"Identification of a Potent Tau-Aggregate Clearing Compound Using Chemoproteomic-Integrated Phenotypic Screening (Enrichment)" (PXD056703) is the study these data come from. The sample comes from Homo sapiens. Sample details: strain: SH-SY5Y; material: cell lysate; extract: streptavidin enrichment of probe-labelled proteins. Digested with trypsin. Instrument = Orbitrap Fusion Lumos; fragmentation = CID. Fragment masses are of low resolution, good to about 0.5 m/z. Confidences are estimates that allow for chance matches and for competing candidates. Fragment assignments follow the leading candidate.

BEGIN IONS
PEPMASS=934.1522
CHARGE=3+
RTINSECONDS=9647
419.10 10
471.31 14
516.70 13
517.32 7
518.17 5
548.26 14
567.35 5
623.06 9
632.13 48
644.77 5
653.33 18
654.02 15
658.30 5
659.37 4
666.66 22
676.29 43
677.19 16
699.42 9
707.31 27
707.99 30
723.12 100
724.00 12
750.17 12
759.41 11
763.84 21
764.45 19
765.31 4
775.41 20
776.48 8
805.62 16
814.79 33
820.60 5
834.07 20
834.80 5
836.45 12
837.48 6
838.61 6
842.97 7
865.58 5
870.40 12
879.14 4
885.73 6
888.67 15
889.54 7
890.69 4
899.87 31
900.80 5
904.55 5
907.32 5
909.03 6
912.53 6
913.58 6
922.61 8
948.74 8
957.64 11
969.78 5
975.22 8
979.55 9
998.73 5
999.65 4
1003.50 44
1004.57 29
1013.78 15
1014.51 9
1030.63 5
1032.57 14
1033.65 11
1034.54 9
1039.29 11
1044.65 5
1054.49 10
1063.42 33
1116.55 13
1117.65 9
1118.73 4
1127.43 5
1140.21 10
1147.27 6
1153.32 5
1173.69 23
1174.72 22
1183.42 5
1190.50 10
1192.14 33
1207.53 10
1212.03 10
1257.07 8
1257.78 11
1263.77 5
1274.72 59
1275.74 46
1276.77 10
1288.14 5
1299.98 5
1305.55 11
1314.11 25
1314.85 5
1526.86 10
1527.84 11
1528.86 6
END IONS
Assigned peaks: 419.10 = y3 or b5(2+); 471.31 = b2; 516.70 = b7(2+); 548.26 = y4; 567.35 = b8(2+); 632.13 = b9(2+); 658.30 = y5-H2O; 676.29 = y5; 677.19 = y5 iso1; 699.42 = b4; 707.31 = b10(2+); 763.84 = b11(2+); 775.41 = y6; 776.48 = y6 iso1; 805.62 = b12-H2O(2+); 814.79 = b12(2+); 836.45 = b5; 837.48 = b5 iso1; 842.97 = b13(2+); 899.87 = b14(2+); 1003.50 = y8; 1004.57 = y8 iso1; 1013.78 = b16(2+); 1014.51 = b7-H2O; 1032.57 = b7; 1033.65 = b7 iso1; 1063.42 = b17(2+); 1173.69 = y10; 1257.07 = b20(2+); 1274.72 = y11; 1275.74 = y11 iso1; 1314.11 = b21(2+); 1526.86 = b11; 1527.84 = b11 iso1
Candidate peptides:
- [TMT6plex]-LQVEHPVTEC[Trioxidation]ITGLDLVQEMIR | 90%
Theoretical neutral mass: 2799.4350 Da; Mass error: -0.1 ppm; Explained intensity: 50%; Source protein: Propionyl-CoA carboxylase alpha chain, mitochondrial (PCCA, P05165); Position in protein: 354-375; Species: Homo sapiens